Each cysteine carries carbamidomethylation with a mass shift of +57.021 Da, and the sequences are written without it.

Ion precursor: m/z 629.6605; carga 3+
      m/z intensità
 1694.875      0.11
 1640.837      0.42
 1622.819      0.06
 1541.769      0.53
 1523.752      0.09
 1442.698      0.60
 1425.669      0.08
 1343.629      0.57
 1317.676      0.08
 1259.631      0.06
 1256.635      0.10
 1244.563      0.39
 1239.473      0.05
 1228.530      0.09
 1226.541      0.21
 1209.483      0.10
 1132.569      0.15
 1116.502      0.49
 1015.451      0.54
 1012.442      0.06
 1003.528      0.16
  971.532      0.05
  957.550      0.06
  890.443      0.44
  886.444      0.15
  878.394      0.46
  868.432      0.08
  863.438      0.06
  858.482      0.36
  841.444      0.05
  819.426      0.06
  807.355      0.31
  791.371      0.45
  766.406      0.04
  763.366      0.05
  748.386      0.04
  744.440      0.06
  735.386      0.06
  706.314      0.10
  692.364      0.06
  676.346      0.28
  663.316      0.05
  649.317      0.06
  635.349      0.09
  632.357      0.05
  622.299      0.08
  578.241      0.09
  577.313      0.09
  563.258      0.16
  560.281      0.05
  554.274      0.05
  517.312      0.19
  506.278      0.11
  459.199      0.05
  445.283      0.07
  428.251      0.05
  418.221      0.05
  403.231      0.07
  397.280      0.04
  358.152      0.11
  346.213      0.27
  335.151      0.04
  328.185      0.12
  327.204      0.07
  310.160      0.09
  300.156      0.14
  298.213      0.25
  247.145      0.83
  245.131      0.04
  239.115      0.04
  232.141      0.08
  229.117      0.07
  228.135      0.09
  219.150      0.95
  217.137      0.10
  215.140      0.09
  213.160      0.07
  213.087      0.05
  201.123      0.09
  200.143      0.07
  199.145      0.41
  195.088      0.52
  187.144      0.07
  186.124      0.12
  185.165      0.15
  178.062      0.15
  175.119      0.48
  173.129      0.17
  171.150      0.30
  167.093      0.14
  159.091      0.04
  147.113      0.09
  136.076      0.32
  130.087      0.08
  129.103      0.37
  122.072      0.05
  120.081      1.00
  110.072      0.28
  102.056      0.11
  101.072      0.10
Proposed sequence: VFVVVVQTHATQGWCR - 0.99
PTMs: only the fixed ones
Molecular formula: C85H131N25O22S
Error: -1.3 ppm
Matched intensity: 56%
Bonds covered: 12 of 15
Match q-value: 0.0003
Observed mass: 1885.960 Da
Residues whose order the peaks leave open: V1-F2, Q12-W14
Labelled peaks: Imm-Q (101.07); Imm-H (110.07); Imm-F (120.08); Imm-W (159.09); VV-CO internal (171.15); y1 (175.12); VV internal (199.15); a2 (219.15); VQ internal (228.14); TH internal (239.12); b2 (247.15); VVV internal (298.21); VVQ internal (327.20); y2 (335.15); b3 (346.21); VVVV internal (397.28); VVQT internal (428.25); b4 (445.28); y11-H2O(2+) (663.32); y5 (706.31); y6 (807.36); y7 (878.39); y8 (1015.45); y9 (1116.50); y10-H2O (1226.54); y10 (1244.56); y11 (1343.63); y12-NH3 (1425.67); y12 (1442.70); y13-H2O (1523.75); y13 (1541.77); y14-H2O (1622.82); y14 (1640.84)

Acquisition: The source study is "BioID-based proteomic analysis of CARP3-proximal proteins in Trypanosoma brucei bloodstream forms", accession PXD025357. The sample material stems from Trypanosoma brucei. The sample: material: cells; time: bloodstream form. Proteolytic enzyme: trypsin. Acquisition was done on Q Exactive. Charge deconvolution was applied to those fragments whose charge was readable.